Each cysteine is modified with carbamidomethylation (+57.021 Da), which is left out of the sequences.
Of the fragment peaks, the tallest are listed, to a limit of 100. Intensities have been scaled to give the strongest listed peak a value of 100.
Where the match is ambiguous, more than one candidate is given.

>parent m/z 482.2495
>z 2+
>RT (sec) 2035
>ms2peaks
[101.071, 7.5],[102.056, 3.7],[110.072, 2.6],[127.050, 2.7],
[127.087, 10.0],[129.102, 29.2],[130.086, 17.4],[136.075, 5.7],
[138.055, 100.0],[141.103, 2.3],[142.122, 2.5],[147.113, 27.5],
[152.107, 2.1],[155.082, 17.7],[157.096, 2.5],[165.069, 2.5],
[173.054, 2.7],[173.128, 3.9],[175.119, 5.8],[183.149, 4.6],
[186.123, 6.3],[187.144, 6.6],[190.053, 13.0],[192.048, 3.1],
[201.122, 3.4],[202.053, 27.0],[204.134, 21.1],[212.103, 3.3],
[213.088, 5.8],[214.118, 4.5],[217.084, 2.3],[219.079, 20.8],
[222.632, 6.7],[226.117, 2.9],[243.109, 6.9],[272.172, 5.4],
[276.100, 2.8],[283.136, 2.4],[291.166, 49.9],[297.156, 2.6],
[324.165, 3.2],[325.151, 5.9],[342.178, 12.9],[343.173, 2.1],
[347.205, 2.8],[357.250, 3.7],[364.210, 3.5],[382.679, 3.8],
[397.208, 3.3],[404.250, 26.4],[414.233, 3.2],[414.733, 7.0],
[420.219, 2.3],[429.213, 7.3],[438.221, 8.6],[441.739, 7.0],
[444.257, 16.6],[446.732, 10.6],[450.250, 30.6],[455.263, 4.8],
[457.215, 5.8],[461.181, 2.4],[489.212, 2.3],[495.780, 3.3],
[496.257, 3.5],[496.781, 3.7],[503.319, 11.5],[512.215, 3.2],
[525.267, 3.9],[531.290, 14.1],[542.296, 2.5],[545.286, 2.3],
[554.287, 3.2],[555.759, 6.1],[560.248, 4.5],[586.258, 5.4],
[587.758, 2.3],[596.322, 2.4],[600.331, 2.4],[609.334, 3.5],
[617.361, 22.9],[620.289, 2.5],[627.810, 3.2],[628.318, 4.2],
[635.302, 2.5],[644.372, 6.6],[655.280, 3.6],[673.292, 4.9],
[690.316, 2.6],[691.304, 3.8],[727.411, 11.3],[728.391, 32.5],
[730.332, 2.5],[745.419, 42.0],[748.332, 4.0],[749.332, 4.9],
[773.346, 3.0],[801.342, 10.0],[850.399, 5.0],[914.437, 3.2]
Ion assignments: 101.071 = Imm-Q | 129.102 = y1-H2O | 130.086 = y1-NH3 | 147.113 = y1 | 155.082 = b2-CH4SO | 186.123 = y2-H2O | 204.134 = y2 | 219.079 = b2 | 291.166 = y3 | 342.178 = internal QNV | 364.210 = y7-H2O 2+ | 404.250 = y4 | 414.233 = internal NVLS | 414.733 = y8-CH4SO 2+ | 438.221 = y8-NH3 2+ | 446.732 = y8 2+ | 450.250 = precursor-CH4SO 2+ | 455.263 = internal QNVL | 461.181 = b4 | 489.212 = internal M[+15.9949]QNV | 503.319 = y5 | 560.248 = b5 | 600.331 = y6-NH3 | 609.334 = b6-CH4SO | 617.361 = y6 | 727.411 = y7-H2O | 728.391 = y7-NH3 | 745.419 = y7
Best hit: AM[+15.9949]QNVLSGK (prob. 99%)
Mods: oxidation on M2
Molecular formula: C39H70N12O14S
Monoisotopic mass: 962.4855 Da
Intensity explained: 50%
Bond coverage: 8 of 8
From protein: NADH dehydrogenase [ubiquinone] 1 alpha subcomplex subunit 2 (Ndufa2, Q9CQ75)
Organism: Mus musculus
Measured neutral mass: 962.484 Da
Order taken from the database: none
Further peaks fit a co-eluting peptide: ARNDESQLSPATR [z=3] - 175.119 = y1 | 347.205 = y3 | 444.257 = y4 | 457.215 = b4 | 531.290 = y5 | 586.258 = b5 | 644.372 = y6 | 673.292 = b6 | 801.342 = b7 | 914.437 = b8

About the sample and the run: Taxon: Mus musculus. Sample details: genotype: wild type; material: skeletal muscle; extract: integral membrane fraction (carbonate-extracted); time: adult. The protein sample was treated with trypsin for digestion.